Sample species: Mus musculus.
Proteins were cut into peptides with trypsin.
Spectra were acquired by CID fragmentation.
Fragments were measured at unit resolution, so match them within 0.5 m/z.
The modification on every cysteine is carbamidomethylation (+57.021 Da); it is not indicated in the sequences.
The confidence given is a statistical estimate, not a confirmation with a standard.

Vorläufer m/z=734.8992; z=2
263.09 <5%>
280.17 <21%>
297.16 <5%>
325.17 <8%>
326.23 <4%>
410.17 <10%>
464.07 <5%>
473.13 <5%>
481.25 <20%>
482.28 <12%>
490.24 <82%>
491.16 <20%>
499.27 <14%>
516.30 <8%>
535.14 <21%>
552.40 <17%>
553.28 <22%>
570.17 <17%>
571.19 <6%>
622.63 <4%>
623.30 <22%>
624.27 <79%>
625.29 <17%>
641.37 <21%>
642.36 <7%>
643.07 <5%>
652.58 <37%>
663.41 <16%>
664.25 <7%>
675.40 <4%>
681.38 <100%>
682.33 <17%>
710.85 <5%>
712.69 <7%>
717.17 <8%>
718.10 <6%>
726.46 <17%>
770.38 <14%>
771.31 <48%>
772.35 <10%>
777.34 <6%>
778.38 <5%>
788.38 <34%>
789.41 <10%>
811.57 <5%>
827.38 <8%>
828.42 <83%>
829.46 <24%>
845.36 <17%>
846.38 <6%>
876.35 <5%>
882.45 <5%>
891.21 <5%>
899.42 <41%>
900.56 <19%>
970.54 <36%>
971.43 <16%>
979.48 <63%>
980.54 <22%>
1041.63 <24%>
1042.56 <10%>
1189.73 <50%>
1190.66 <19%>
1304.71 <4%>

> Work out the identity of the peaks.
280.17 -> y2, 490.24 -> y4, 624.27 -> y5, 681.38 -> y6, 828.42 -> y7, 899.42 -> y8, 970.54 -> y9, 1041.63 -> y10, 499.27 -> b5, 570.17 -> b6, 641.37 -> b7, 788.38 -> b8, 845.36 -> b9, 979.48 -> b10, 1189.73 -> b12, 652.58 -> b13^2+, 263.09 -> y2-17, 473.13 -> y4-17, 663.41 -> y6-18, 811.57 -> y7-17, 882.45 -> y8-17, 297.16 -> b3-18, 410.17 -> b4-18, 481.25 -> b5-18, 552.40 -> b6-18, 553.28 -> b6-17, 623.30 -> b7-18, 770.38 -> b8-18, 771.31 -> b8-17, 827.38 -> b9-18, 491.16 -> y4 13C, 571.19 -> b6 13C, 625.29 -> y5 13C, 642.36 -> b7 13C, 664.25 -> y6-18 13C, 682.33 -> y6 13C, 772.35 -> b8-17 13C, 789.41 -> b8 13C, 829.46 -> y7 13C, 846.38 -> b9 13C, 900.56 -> y8 13C, 971.43 -> y9 13C, 980.54 -> b10 13C, 1042.56 -> y10 13C, 1190.66 -> b12 13C

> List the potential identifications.
EANLAAAFGK(+6)PINF, probability 0.99

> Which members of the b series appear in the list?
b5, b6, b7, b8, b9, b10, b12 and b13.

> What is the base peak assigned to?
The peak at m/z 681.38 comes from y6, that is, the last 6 residues (GKPINF), charge 1+.

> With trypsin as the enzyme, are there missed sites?
Missed sites: 0.